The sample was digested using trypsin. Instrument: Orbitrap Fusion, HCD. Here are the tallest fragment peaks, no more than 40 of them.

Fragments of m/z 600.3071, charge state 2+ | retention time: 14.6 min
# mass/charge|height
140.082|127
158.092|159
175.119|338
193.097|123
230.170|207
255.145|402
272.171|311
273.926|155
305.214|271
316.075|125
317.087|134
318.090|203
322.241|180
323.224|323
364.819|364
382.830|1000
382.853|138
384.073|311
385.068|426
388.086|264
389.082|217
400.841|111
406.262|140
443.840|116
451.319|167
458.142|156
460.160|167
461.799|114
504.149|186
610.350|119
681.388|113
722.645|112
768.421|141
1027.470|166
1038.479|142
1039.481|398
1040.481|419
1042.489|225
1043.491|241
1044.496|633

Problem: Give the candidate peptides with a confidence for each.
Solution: [+304.2071]-TFGASC[+57.0215]PR - 0.90

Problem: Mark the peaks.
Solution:
y1-NH3 158.09
y1 175.12
y2-NH3 255.15
y2 272.17
intact tag 305.21
b1 406.26
b3 610.35
b4 681.39
b5 768.42

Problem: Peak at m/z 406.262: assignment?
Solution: What appears at m/z 406.262 is b1, namely the first residue (T), charge 1+.

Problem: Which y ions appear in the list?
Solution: y1 and y2.